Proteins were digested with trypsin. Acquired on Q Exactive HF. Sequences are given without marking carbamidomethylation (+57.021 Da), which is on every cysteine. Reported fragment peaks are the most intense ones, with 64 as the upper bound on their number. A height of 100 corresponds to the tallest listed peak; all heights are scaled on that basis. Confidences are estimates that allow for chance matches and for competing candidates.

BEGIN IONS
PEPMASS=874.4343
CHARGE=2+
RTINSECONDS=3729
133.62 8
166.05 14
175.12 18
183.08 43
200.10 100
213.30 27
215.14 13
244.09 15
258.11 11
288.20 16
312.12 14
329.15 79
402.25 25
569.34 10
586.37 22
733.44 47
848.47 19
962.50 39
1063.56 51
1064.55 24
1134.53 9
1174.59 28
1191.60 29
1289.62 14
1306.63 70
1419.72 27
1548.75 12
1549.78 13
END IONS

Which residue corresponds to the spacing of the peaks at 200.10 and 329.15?
That is a gap of 129.05, so it matches glutamate (E) (residue mass 129.04).

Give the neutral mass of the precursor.
1746.854 Da [(m/z − 1.00728) × 2].

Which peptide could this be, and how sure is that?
{"AQEIDQTNDFK[+56.0262]NLR": "very likely"}

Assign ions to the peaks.
175.12 (y1 +R), 288.20 (y2 +L), 402.25 (y3 +N), 586.37 (y4 +K[+56.0262]), 733.44 (y5 +F), 848.47 (y6 +D), 962.50 (y7 +N), 1063.56 (y8 +T), 1191.60 (y9 +Q), 1306.63 (y10 +D), 1419.72 (y11 +I), 1548.75 (y12 +E), 200.10 (b2 +AQ), 329.15 (b3 +E), 569.34 (y4-NH3), 1174.59 (y9-NH3), 1289.62 (y10-NH3), 183.08 (b2-NH3), 312.12 (b3-NH3), 244.09 (int(DQ))

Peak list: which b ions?
b2 and b3.

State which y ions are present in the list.
y1, y2, y3, y4, y5, y6, y7, y8, y9, y10, y11 and y12.